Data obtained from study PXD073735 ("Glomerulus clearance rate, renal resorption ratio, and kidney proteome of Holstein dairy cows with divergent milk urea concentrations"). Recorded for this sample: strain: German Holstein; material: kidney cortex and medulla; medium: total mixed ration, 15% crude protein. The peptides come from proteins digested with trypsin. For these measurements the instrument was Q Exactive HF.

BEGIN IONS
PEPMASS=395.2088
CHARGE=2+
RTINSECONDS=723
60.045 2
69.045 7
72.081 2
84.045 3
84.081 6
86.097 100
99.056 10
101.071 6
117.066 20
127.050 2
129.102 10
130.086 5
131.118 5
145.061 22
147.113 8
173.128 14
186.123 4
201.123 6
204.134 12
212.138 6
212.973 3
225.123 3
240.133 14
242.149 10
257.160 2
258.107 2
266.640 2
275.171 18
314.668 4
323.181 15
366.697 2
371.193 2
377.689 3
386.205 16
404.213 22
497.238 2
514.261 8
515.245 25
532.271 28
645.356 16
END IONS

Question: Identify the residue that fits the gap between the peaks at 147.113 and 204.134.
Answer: Difference 57.021, in line with glycine (G) (residue mass 57.021).

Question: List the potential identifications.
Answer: GSLQEAGK
Est. probability: 0.99

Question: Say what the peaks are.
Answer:
ion	m/z
immonium S	60.045
immonium E-H2O	84.045
immonium K-NH3	84.081
immonium L/I	86.097
immonium Q	101.071
a2	117.066
b2-H2O	127.050
y1-H2O	129.102
y1-NH3	130.086
b2	145.061
y1	147.113
internal SL-CO	173.128
y2-H2O	186.123
internal SL	201.123
y2	204.134
b3-H2O	240.133
internal LQ	242.149
y3-H2O	257.160
internal QE	258.107
y5^2	266.640
y3	275.171
y6-NH3^2	314.668
y6^2	323.181
y7^2	366.697
internal LQE	371.193
b4	386.205
y4	404.213
b5-H2O	497.238
y5-H2O	514.261
b5	515.245
y5	532.271
y6	645.356

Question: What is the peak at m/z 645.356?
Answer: The ion observed at m/z 645.356 is y6. It represents the last 6 residues (LQEAGK), charge 1+.

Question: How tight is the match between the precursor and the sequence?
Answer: Compared with the calculated m/z (395.2087), the error amounts to +0.3 ppm.

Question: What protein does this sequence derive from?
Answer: Monocarboxylate transporter 1 (SLC16A1, Q3MHW6), residues 212 to 219.